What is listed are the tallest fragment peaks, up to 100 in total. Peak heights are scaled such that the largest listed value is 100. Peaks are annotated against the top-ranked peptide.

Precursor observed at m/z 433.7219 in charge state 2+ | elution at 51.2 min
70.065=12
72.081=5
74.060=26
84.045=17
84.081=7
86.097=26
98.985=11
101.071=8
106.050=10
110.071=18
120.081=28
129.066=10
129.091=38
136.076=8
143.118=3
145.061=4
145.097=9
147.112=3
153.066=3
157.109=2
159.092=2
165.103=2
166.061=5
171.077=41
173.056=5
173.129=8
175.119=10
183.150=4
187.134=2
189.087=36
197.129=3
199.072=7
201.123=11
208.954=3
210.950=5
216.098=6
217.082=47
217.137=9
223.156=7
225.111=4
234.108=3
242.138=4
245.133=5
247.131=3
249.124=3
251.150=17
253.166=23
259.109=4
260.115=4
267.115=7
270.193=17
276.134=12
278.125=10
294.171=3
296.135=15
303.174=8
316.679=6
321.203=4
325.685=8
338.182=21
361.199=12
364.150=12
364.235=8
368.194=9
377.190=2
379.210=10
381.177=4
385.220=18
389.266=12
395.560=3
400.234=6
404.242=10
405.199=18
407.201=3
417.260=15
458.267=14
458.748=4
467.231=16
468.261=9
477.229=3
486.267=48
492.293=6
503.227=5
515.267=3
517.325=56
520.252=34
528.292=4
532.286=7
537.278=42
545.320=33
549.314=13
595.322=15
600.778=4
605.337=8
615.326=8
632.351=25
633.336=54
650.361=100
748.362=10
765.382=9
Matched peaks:
y1: 106.050
y2: 234.108
y3: 381.177
y4: 537.278
y5: 650.361
y5²⁺: 325.685
y6: 765.382
b2: 217.082
b4: 486.267
b5: 633.336
y2-H2O: 216.098
y3-NH3: 364.150
y4-NH3: 520.252
y5-H2O: 632.351
y5-H2O²⁺: 316.679
y6-NH3: 748.362
b2-H2O: 199.072
b4-H2O: 468.261
b5-H2O: 615.326
a1: 74.060
a2: 189.087
a5: 605.337
LR internal: 270.193
FQ internal: 276.134
DLR internal: 385.220
LRF internal: 417.260
DLRF internal: 532.286
LRFQ internal: 545.320
Q-NH3 immonium: 84.045
L/I immonium: 86.097
Q immonium: 101.071
F immonium: 120.081
Candidate: TDLRFQS - confident
Modified residues: none
Molecular formula: C37H59N11O13
Precursor mass error: -0.2 ppm
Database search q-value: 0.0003
Specificity: one end was not made by the enzyme

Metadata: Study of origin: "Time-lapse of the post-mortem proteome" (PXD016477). The sample was taken from Mus musculus. Dentaries cleaned, crushed, HCl-demineralised; pellet resuspended in ammonium bicarbonate/DTT/urea, trypsin digested; nano-LC C18 120 min gradient on Q Exactive, DDA top-10, label-free spectral counting. The sample: strain: CBB6F1; material: mandible (dentary); genotype: wild type; treatment: post-mortem at 21 °C; time: 24 h post-mortem. Proteins were proteolysed with trypsin. MS/MS acquired on Q Exactive.